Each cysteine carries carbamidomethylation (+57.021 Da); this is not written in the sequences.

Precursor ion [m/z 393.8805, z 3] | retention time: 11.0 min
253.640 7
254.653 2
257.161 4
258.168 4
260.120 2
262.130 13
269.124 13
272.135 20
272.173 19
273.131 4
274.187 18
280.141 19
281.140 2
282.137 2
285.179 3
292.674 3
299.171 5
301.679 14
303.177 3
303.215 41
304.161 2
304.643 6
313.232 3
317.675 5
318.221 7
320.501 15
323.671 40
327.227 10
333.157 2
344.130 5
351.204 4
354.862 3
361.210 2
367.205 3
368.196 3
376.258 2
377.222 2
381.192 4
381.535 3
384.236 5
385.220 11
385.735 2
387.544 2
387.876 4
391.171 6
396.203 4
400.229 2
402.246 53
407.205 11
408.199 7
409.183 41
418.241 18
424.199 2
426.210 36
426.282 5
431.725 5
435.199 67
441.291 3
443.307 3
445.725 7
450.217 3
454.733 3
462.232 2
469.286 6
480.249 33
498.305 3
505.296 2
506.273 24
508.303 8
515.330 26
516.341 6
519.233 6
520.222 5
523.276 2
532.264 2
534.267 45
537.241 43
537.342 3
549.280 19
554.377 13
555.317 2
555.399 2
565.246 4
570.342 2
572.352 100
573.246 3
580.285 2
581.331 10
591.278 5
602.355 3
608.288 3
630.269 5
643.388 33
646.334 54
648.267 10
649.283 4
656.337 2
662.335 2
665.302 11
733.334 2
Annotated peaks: 257.161 = y2-NH3 | 258.168 = y4++ | 260.120 = b5-H2O++ | 262.130 = b3-H2O | 269.124 = b5++ | 274.187 = y2 | 280.141 = b3 | 299.171 = int GLQ | 304.643 = b6++ | 333.157 = b7++ | 384.236 = y3-H2O | 385.220 = y3-NH3 | 387.876 = p-H2O+++ | 391.171 = b4-H2O | 402.246 = y3 | 409.183 = b4 | 498.305 = y4-NH3 | 515.330 = y4 | 519.233 = b5-H2O | 537.241 = b5 | 572.352 = y5 | 643.388 = y6 | 665.302 = b7
Proposed peptides:
  HAAEQAGLQVR (confidence 99%)
Mods: none
Theoretical neutral mass: 1178.6156 Da
Cleavages seen: 7 of 10
From protein: DnaK family protein (MXAN_5159, Q1D211)
Protein's organism: Myxococcus xanthus
Probable second peptide in the scan: RDYVPMDKR/3 at m/z 393.87, with 272.135 = b2 | 303.215 = y2 | 418.241 = y3 | 435.199 = b3 | 534.267 = b4 | 549.280 = y4 | 646.334 = y5

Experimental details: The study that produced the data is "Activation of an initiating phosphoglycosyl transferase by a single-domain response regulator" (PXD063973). Sample origin: Myxococcus xanthus DK 1622. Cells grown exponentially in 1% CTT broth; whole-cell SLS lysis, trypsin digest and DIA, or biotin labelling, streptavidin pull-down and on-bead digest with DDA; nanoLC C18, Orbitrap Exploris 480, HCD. Sample details: strain: DK1622 background; material: cells. Enzyme used for proteolysis: trypsin. Measured on Orbitrap Exploris 480 (HCD).